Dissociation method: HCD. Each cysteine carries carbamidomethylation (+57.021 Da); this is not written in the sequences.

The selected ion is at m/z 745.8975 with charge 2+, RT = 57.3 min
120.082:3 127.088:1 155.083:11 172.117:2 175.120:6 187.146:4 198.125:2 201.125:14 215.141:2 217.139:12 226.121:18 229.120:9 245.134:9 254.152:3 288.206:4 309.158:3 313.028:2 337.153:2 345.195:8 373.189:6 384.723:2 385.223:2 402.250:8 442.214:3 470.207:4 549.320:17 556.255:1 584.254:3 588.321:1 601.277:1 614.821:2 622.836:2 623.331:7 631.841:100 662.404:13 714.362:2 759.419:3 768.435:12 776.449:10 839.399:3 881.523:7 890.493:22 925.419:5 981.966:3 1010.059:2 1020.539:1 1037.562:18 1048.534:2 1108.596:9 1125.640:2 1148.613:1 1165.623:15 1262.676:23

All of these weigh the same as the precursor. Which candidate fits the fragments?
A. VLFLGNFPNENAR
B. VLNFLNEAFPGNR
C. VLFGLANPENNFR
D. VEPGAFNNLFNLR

D; VEPGAFNNLFNLR.

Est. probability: 0.99
Peak annotations: immonium F = 120.082, PG-CO internal = 127.088, PG internal = 155.083, y1 = 175.120, a2 = 201.125, PGA internal = 226.121, b2 = 229.120, y2 = 288.206, PGAF internal = 373.189, y3-NH3 = 385.223, y3 = 402.250, y4 = 549.320, PGAFNN internal = 601.277, y11-NH3(2+) = 623.331, y11(2+) = 631.841, y5 = 662.404, y6-NH3 = 759.419, y6 = 776.449, y7 = 890.493, y8-NH3 = 1020.539, y8 = 1037.562, y9 = 1108.596, y10 = 1165.623, y11 = 1262.676